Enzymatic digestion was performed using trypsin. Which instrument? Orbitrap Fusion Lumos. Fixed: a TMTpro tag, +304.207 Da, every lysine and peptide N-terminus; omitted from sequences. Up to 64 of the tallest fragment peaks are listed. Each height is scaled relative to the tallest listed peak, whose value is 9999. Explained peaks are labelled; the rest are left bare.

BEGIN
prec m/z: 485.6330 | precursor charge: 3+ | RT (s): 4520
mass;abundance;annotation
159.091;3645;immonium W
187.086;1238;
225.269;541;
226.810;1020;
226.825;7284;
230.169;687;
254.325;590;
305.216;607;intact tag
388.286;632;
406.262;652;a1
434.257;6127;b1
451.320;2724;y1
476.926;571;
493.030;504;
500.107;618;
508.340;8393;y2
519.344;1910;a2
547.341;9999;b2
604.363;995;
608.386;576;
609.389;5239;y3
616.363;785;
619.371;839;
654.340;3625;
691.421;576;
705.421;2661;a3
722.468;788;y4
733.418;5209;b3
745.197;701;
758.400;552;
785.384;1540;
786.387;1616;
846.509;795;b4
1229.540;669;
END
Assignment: ELWLTGK
Match probability: 0.99
PTMs: only the fixed ones; Chemical formula: C56[13C]14H113N11[15N]4O17; Error: -1.3 ppm; Intensity explained: 65%; Bond coverage: 6 of 6; Observed mass: 1453.877 Da; Order taken from the database: none